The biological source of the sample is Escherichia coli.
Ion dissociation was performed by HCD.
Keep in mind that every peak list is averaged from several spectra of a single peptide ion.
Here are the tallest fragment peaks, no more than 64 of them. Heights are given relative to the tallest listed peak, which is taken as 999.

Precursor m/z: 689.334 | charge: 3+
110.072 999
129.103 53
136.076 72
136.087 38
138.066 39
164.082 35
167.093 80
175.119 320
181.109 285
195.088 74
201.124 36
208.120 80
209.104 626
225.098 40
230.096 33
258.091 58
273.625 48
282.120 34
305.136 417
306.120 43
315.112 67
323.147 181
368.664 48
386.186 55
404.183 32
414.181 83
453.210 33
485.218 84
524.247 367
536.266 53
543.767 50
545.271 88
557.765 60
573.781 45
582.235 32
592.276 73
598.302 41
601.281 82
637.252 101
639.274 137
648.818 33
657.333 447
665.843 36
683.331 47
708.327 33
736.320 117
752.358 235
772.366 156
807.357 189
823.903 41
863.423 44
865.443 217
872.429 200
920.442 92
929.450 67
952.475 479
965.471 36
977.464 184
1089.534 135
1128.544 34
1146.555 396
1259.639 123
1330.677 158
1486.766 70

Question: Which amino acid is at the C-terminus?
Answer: Arginine [R].

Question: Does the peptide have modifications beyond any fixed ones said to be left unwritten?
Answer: Yes, this peptide carries carbamidomethylation on C5.

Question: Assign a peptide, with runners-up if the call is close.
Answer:
- HANPC(cam)GVAIGHSILDAYDR (confidence 99%)

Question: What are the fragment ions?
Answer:
110.072,imm(H)
136.076,imm(Y)
167.093,int GH-CO
175.119,y1
181.109,a2
195.088,int GH
201.124,int SI
209.104,b2
225.098,int HS
230.096,int PC(cam)-CO
258.091,int PC(cam)
282.120,int GHS
305.136,b3-H2O
306.120,b3-NH3
315.112,int PC(cam)G
323.147,b3
368.664,b7^2+
404.183,b8^2+
414.181,int PC(cam)GV
453.210,y3
485.218,int PC(cam)GVA
524.247,y4
536.266,y9-H2O^2+
545.271,y9^2+
557.765,b11^2+
573.781,y10^2+
592.276,b12-H2O^2+
598.302,int PC(cam)GVAI
601.281,b12^2+
637.252,b6
639.274,y5
648.818,b13-H2O^2+
657.333,y12-NH3^2+
665.843,y12^2+
683.331,precursor-H2O^3+
708.327,a7
736.320,b7
752.358,y6
807.357,b8
823.903,y15^2+
863.423,y16-H2O^2+
865.443,y7
872.429,y16^2+
920.442,b9
929.450,y17^2+
952.475,y8
977.464,b10
1089.534,y9
1128.544,y10-H2O
1146.555,y10
1259.639,y11
1330.677,y12
1486.766,y14

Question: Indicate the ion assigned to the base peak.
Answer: Peak at m/z 110.072, assigned imm(H): the immonium ion of histidine.

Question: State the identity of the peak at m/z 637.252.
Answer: Assignment for m/z 637.252: b6, i.e. the first 6 residues (HANPCG), charge 1+.